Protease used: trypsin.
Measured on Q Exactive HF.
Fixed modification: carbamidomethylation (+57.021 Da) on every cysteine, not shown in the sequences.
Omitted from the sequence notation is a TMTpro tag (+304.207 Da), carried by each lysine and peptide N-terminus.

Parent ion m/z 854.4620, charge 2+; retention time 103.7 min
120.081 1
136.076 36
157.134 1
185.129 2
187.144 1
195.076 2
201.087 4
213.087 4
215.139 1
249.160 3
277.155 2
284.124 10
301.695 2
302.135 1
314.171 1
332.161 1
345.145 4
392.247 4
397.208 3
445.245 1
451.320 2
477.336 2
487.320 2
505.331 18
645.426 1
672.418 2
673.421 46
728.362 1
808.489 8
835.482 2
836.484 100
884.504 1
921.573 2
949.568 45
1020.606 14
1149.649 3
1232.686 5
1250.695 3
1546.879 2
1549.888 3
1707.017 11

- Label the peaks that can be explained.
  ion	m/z
y(2) +YY	345.145
b(1) +S	392.247
b(2) +I	505.331
b(4) +PA	673.421
b(5) +Y	836.484
b(6) +L	949.568
b(7) +A	1020.606
b(8) +E	1149.649
b(9) +T	1250.695
b(2)-H2O	487.320
b(9)-H2O	1232.686
a(2)	477.336
a(4)	645.426
a(5)	808.489
a(6)	921.573
int(LA-CO)	157.134
int(LA)	185.129
int(TL-CO)	187.144
int(AE)	201.087
int(TL)	215.139
int(YL-CO)	249.160
int(YL)	277.155
int(AET-H2O)	284.124
int(AET)	302.135
int(LAE)	314.171
int(PAY)	332.161
int(IPAY)	445.245
Imm-Y	136.076

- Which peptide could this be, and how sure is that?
  SIPAYLAETLYY (very high)

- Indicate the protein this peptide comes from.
  Annexin A5 (Anxa5, P14668), residues 244 to 255.

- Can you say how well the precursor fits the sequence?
  We calculate m/z 854.4619, so the error is +0.2 ppm.